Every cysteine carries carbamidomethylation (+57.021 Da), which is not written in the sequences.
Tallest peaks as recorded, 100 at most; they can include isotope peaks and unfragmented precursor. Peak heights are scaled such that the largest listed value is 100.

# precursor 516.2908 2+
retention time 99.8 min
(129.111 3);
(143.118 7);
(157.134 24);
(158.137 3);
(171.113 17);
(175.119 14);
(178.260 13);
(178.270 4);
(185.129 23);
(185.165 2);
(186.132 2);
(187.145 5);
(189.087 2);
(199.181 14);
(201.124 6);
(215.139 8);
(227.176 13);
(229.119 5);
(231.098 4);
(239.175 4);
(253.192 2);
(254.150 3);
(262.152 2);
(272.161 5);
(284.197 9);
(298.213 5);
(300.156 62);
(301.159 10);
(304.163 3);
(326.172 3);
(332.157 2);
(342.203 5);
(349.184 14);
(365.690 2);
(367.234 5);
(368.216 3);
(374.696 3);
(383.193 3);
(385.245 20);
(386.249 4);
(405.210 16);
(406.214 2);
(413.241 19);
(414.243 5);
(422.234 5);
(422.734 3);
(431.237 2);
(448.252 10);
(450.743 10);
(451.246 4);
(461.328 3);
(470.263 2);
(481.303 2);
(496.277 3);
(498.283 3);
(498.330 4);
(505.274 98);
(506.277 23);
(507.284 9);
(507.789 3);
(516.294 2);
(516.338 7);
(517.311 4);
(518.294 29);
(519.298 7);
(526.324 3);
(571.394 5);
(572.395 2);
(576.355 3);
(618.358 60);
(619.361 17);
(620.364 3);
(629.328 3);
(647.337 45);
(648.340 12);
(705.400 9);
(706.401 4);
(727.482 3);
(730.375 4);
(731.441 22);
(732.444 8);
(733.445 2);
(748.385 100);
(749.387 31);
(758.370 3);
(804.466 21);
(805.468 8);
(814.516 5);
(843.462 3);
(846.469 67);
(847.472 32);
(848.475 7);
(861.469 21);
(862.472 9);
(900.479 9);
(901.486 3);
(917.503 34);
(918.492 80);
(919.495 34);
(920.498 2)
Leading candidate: LGLTELTER
Reliability: very high
Modifications: none
Error: +1.1 ppm
Cleavages seen: 8 of 8
Protein match: Hypothetical conserved protein (RHE_CH00515, Q2KCV2)
Residues whose order the peaks leave open: none
Labelled peaks: {"143.118": "a2", "171.113": "b2", "175.119": "y1", "254.150": "int. GLT-18", "272.161": "int. GLT", "284.197": "b3", "304.163": "y2", "365.690": "y6-18^2", "367.234": "b4-18", "374.696": "y6^2", "385.245": "b4", "386.249": "b4 isotope", "405.210": "y3", "406.214": "y3 isotope", "422.234": "y7-18^2", "422.734": "y7-18^2 isotope", "431.237": "y7^2", "450.743": "y8-18^2", "451.246": "y8-18^2 isotope", "496.277": "b5-18", "516.294": "precursor^2", "518.294": "y4", "519.298": "y4 isotope", "629.328": "y5-18", "647.337": "y5", "648.340": "y5 isotope", "730.375": "y6-18", "748.385": "y6", "749.387": "y6 isotope", "843.462": "y7-18", "861.469": "y7", "862.472": "y7 isotope", "900.479": "y8-18", "901.486": "y8-18 isotope", "918.492": "y8", "919.495": "y8 isotope", "920.498": "y8 2nd isotope"}

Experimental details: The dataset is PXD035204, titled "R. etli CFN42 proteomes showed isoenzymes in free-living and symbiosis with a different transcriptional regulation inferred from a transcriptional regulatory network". In terms of species, the sample is from Rhizobium etli CFN 42. Sample details: strain: CFN42; material: free-living cells; setting: free-living culture; time: 6 h growth; medium: minimal medium with ammonium chloride and succinate. The protease used was trypsin. Acquisition details: instrument LTQ, fragmentation HCD.